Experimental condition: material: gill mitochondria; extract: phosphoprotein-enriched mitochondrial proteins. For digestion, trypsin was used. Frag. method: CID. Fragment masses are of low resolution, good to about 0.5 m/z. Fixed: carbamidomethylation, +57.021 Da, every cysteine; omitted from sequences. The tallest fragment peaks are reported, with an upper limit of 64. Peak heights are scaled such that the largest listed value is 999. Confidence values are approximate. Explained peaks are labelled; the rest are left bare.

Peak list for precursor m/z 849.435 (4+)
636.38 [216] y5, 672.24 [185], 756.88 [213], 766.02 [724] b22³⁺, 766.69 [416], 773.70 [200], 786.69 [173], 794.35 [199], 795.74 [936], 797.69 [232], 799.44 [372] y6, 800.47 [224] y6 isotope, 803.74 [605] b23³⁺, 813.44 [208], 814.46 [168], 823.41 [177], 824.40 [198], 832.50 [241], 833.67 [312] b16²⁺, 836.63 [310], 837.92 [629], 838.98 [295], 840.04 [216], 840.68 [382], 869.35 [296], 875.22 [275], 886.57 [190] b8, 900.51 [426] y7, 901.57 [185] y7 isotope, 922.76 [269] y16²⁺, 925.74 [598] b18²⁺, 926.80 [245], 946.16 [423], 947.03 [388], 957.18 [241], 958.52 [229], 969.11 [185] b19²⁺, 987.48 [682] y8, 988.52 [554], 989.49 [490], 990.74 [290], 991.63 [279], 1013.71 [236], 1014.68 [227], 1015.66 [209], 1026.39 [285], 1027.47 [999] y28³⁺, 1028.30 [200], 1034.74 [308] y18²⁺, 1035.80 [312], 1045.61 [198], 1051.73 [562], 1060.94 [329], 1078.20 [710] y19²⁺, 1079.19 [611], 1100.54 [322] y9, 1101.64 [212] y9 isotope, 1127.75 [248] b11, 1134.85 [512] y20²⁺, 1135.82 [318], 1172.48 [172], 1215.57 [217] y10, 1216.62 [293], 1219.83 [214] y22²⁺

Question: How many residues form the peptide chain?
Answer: 31 residues long.

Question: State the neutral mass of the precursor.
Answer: The expression (m/z − 1.00728) × 4 evaluates to 3393.711 Da.

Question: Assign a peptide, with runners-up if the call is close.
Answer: TDVDKTILAGLLSSHNALSDKDLSTYMFNPK (confidence 0.99)

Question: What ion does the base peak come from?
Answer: The annotation at m/z 1027.47 is y28³⁺, which stands for the last 28 residues (DKTILAGLLSSHNALSDKDLSTYMFNPK), charge 3+.

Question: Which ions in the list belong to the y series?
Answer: y5, y6, y7, y8, y9, y10, y16, y18, y19, y20, y22 and y28.

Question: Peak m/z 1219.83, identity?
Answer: Identity of m/z 1219.83: y22²⁺ - the last 22 residues (GLLSSHNALSDKDLSTYMFNPK), charge 2+.